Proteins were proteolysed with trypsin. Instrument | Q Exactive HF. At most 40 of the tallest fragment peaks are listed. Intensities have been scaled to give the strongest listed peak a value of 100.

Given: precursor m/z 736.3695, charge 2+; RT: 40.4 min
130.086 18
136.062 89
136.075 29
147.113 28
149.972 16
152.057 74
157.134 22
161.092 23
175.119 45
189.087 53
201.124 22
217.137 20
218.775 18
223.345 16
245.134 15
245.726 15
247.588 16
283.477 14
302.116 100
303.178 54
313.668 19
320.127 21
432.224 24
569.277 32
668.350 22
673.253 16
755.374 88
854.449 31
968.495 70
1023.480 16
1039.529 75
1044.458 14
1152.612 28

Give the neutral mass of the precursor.
By the relation M = (m/z − 1.00728) × 2, M is 1470.724 Da.

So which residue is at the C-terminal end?
Arginine [R].

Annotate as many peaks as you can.
175.119 y1 | 303.178 y2 | 432.224 y3 | 569.277 y4 | 668.350 y5 | 755.374 y6 | 854.449 y7 | 968.495 y8 | 1039.529 y9 | 1152.612 y10 | 189.087 b2 | 320.127 b3 | 302.116 b3-H2O | 161.092 a2 | 217.137 ML-CO internal | 245.134 ML internal

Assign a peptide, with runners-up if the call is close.
TSMLANVSVHEQR
Match confidence: 99%

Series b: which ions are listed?
b2 and b3.